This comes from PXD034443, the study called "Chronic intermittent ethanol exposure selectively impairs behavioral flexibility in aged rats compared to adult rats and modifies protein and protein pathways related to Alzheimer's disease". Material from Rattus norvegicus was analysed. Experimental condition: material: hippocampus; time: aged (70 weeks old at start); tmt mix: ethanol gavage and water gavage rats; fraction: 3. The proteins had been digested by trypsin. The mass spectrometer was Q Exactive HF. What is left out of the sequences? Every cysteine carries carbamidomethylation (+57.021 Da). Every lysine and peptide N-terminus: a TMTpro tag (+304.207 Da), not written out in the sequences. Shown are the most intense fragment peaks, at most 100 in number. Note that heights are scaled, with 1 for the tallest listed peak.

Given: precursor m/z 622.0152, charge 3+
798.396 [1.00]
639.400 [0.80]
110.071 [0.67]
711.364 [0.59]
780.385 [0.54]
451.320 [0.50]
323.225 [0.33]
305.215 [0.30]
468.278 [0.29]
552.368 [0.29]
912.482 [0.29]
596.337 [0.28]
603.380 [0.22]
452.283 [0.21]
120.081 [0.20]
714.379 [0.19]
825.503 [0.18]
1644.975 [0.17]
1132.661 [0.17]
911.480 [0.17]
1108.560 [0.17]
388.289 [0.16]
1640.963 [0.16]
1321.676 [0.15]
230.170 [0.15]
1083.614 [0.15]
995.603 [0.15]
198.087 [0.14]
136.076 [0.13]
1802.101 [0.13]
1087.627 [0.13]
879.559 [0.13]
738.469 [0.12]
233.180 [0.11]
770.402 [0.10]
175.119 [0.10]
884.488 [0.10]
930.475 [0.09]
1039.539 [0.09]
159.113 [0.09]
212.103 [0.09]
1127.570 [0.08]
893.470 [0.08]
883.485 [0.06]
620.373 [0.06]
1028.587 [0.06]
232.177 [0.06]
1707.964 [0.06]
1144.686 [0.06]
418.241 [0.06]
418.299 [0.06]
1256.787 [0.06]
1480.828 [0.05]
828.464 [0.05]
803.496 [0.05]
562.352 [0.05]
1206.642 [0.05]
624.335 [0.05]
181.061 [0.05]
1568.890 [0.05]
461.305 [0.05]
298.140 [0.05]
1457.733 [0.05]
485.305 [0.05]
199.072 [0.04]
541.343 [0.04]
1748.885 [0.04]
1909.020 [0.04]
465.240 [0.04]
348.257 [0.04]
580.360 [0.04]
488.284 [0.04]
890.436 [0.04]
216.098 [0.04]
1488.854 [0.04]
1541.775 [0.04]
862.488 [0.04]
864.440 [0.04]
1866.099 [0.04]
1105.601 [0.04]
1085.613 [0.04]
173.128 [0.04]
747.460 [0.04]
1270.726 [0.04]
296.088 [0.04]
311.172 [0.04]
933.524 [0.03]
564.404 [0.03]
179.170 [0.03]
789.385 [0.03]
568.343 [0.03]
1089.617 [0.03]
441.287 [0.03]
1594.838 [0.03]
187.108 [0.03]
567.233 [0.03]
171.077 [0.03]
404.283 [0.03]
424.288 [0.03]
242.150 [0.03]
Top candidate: YQDSLQSVSTK
Match confidence: high
Modified residues: only the fixed ones
Precursor error: +0.2 ppm
Intensity explained: 48%
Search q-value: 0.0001
Source protein: Spectrin repeat containing nuclear envelope protein 1 (Syne1, A0ABK0LEP2)
Position in protein: 5971-5981
Residues the ladder does not order: none
Fragment annotation: Y immonium (136.076); SV-CO internal (159.113); SV internal (187.108); QS-H2O internal (198.087); QS internal (216.098); LQ internal (242.150); tag ion (305.215); y1 (451.320); b1 (468.278); y2 (552.368); a2 (568.343); b2 (596.337); y3 (639.400); b3 (711.364); y4 (738.469); a4 (770.402); b4-H2O (780.385); b4 (798.396); y5 (825.503); a5 (883.485); b5-H2O (893.470); b5 (911.480); b6 (1039.539); b7-H2O (1108.560)